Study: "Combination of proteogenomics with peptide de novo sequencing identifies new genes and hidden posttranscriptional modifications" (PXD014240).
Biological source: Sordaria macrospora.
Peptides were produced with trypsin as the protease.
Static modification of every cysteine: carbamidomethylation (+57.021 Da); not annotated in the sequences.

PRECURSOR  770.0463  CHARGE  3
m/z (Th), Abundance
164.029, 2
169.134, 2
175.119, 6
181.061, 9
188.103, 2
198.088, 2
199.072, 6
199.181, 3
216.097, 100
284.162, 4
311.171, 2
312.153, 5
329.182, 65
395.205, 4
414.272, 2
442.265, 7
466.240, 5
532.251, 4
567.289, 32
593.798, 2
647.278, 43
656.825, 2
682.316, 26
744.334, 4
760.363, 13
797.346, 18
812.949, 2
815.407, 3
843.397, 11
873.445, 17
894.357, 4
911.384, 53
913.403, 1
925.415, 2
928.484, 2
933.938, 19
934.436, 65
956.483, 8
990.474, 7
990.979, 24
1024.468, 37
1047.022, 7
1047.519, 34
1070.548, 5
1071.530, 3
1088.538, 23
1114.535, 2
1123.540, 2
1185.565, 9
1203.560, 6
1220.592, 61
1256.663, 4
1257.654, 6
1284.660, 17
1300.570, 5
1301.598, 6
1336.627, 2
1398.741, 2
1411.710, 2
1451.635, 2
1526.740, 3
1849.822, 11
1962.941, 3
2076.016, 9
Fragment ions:
- y1, 175.119
- y3, 395.205
- y4, 466.240
- y5, 567.289
- y6, 682.316
- y7, 797.346
- y8, 911.384
- y9, 1024.468
- y10, 1123.540
- y11, 1220.592
- y16++, 933.938
- y17++, 990.474
- y18++, 1047.022
- b2, 216.097
- b3, 329.182
- b4, 442.265
- b9, 1088.538
- b11, 1284.660
- y8-NH3, 894.357
- y11-NH3, 1203.560
- y16-NH3, 1849.822
- y16-NH3++, 925.415
- y17-NH3, 1962.941
- y18-NH3, 2076.016
- b2-H2O, 198.088
- b2-NH3, 199.072
- b3-H2O, 311.171
- b3-NH3, 312.153
- b8-NH3, 956.483
- a2, 188.103
- a4, 414.272
- a11, 1256.663
- int(PYRD), 532.251
- int(PYRDD), 647.278
- int(PYRDDP), 744.334
Assignment: SQLLPYRDDPVLNDDTAGYR [confident, 99%]
Modified residues: none | Chemical formula: C100H154N28O35 | Error: +1.7 ppm | Explained intensity: 72% | Backbone bonds with an ion: 13 of 19 | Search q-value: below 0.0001 | Taxon: Sordaria macrospora